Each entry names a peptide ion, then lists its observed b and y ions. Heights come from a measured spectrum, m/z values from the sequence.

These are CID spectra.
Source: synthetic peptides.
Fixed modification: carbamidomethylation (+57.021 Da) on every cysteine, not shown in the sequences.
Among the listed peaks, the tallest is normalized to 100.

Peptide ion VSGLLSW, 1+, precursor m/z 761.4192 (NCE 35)
244.129	1	b3
292.129	7	y2
357.213	12	b4
405.213	19	y3
470.297	100	b5
518.297	3	y4
557.329	40	b6
575.319	10	y5
662.351	4	y6

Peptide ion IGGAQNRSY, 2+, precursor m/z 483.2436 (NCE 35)
171.113	37	b2
182.081	68	y1
228.134	32	b3
269.113	32	y2
270.132	5	y4²⁺
299.171	24	b4
334.162	11	y5²⁺
349.191	13	b7²⁺
369.680	24	y6²⁺
392.707	66	b8²⁺
398.191	92	y7²⁺
425.214	55	y3
426.702	13	y8²⁺
427.230	47	b5
539.257	74	y4
541.273	8	b6
667.316	82	y5
697.374	32	b7
738.353	16	y6
784.406	29	b8
795.374	100	y7
852.396	87	y8

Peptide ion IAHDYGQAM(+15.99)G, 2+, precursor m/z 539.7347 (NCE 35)
223.075	17	y2
294.112	15	y3
322.187	3	b3
422.170	2	y4
428.701	7	b8²⁺
437.214	7	b4
447.674	8	y8²⁺
479.192	12	y5
502.219	100	b9²⁺
600.278	9	b5
642.255	5	y6
657.299	4	b6
757.282	3	y7
785.358	31	b7
856.395	47	b8
894.341	2	y8

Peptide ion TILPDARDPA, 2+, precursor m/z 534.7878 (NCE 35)
187.108	23	y2
215.139	33	b2
302.135	2	y3
328.223	35	b3
371.180	24	y7²⁺
425.276	1	b4
427.722	67	y8²⁺
458.236	1	y4
484.264	2	y9²⁺
490.264	23	b9²⁺
529.273	4	y5
644.300	3	y6
741.353	100	y7
767.441	2	b7
854.437	20	y8
882.468	6	b8
979.521	1	b9

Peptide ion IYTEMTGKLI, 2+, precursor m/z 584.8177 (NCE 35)
245.186	12	y2
277.155	7	b2
373.281	7	y3
378.202	5	b3
430.302	10	y4
446.744	7	y8²⁺
462.728	12	b8²⁺
507.245	10	b4
519.270	74	b9²⁺
528.276	100	y9²⁺
531.350	12	y5
638.285	5	b5
662.391	10	y6
739.333	5	b6
791.433	5	y7
796.355	2	b7
892.481	36	y8
924.450	36	b8
1037.534	40	b9
1055.544	5	y9

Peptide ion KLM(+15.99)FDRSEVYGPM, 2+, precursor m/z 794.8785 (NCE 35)
247.111	48	y2
304.133	30	y3
467.196	30	y4
512.250	7	b8²⁺
536.290	4	b4
561.784	19	b9²⁺
566.264	11	y5
643.316	100	b10²⁺
651.317	26	b5
671.827	48	b11²⁺
674.289	4	y11²⁺
695.307	7	y6
720.353	59	b12²⁺
730.831	30	y12²⁺
782.339	7	y7
807.418	7	b6
894.450	7	b7
938.440	37	y8
1023.493	37	b8
1053.467	11	y9
1122.561	93	b9
1200.535	22	y10
1285.625	56	b10
1342.646	59	b11
1347.571	22	y11
1460.655	22	y12

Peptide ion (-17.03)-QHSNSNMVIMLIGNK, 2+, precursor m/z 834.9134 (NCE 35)
249.098	9	b2
261.156	5	y2
318.177	50	y3
336.130	9	b3
391.648	3	b7²⁺
394.739	5	y7²⁺
431.261	40	y4
441.182	4	b8²⁺
444.273	4	y8²⁺
450.173	13	b4
497.724	4	b9²⁺
509.793	6	y9²⁺
537.205	21	b5
544.345	47	y5
563.244	5	b10²⁺
566.815	5	y10²⁺
610.331	3	y11²⁺
619.786	9	b11²⁺
651.248	32	b6
667.352	10	y12²⁺
675.386	100	y6
676.328	40	b12²⁺
704.839	13	b13²⁺
710.868	9	y13²⁺
761.861	11	b14²⁺
779.397	19	y14²⁺
782.289	72	b7
788.470	93	y7
881.357	64	b8
887.538	49	y8
994.441	80	b9
1018.579	28	y9
1125.482	43	b10
1132.622	30	y10
1219.654	24	y11
1238.566	53	b11
1333.697	18	y12
1351.650	48	b12
1408.671	5	b13
1420.729	21	y13
1522.714	17	b14

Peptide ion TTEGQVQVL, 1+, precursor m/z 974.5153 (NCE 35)
458.297	3	y4
517.225	4	b5
586.356	1	y5
616.294	26	b6
643.377	4	y6
744.352	23	b7
772.420	10	y7
843.421	100	b8

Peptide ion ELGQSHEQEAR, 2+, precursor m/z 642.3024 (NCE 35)
246.156	37	y2
375.199	14	y3
385.183	3	y6²⁺
428.214	10	b4
428.699	2	y7²⁺
492.728	7	y8²⁺
503.257	23	y4
515.246	1	b5
521.239	100	y9²⁺
577.781	60	y10²⁺
632.300	39	y5
652.305	2	b6
769.359	38	y6
781.348	7	b7
856.391	48	y7
909.406	2	b8
984.449	3	y8
1038.449	29	b9
1041.471	5	y9
1109.486	7	b10

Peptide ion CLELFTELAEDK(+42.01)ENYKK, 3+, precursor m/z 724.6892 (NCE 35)
274.122	6	b2
403.165	8	b3
426.235	2	y6²⁺
438.271	1	y3
516.249	3	b4
552.314	2	y4
583.788	2	y9²⁺
640.330	3	y10²⁺
663.317	2	b5
681.357	2	y5
704.851	5	y11²⁺
755.375	13	y12²⁺
828.909	32	y13²⁺
851.462	2	y6
885.451	32	y14²⁺
949.973	100	y15²⁺
966.489	2	y7
1006.491	5	b8
1095.532	1	y8
1166.569	2	y9

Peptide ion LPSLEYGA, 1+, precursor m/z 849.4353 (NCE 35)
298.176	11	b3
310.140	9	y3
411.260	12	b4
439.182	4	y4
540.303	89	b5
552.266	6	y5
639.298	4	y6
703.366	100	b6
736.351	22	y7
760.388	38	b7

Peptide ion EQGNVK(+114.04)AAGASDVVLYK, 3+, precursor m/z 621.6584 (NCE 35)
212.134	1	y3²⁺
258.108	3	b2
310.176	20	y2
311.202	4	y5²⁺
315.130	2	b3
368.716	4	y6²⁺
412.232	37	y7²⁺
421.212	2	b7²⁺
423.260	25	y3
429.173	2	b4
447.750	50	y8²⁺
456.730	6	b8²⁺
476.261	49	y9²⁺
485.241	5	b9²⁺
511.779	69	y10²⁺
520.760	9	b10²⁺
522.329	20	y4
528.241	15	b5
547.298	20	y11²⁺
564.276	7	b11²⁺
668.367	41	y12²⁺
671.323	9	b13²⁺
717.901	20	y13²⁺
720.857	3	b14²⁺
736.424	43	y6
770.379	5	b6
774.923	3	y14²⁺
777.400	7	b15²⁺
803.433	62	y15²⁺
823.456	100	y7
841.416	6	b7
858.931	3	b16²⁺
894.493	32	y8
912.453	2	b8
951.515	95	y9
1022.552	17	y10
1093.589	7	y11

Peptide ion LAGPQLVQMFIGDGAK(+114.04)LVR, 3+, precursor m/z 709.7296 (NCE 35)
242.150	2	b3
274.187	9	y2
315.208	4	y4²⁺
339.203	2	b4
350.727	4	y5²⁺
379.238	16	y6²⁺
387.271	16	y3
436.751	7	y7²⁺
465.262	21	y8²⁺
467.261	9	b5
521.804	21	y9²⁺
580.345	14	b6
595.338	11	y10²⁺
629.409	93	y4
660.858	12	y11²⁺
679.414	20	b7
700.446	14	y5
724.888	18	y12²⁺
757.468	23	y6
774.422	64	y13²⁺
807.472	12	b8
830.964	14	y14²⁺
872.495	21	y7
894.993	5	y15²⁺
927.501	2	b17²⁺
929.516	66	y8
938.513	23	b9
943.519	25	y16²⁺
972.030	100	y17²⁺
1007.549	12	y18²⁺
1042.600	12	y9
1085.581	21	b10
1189.669	4	y10
1198.665	7	b11
1255.687	2	b12
1370.714	4	b13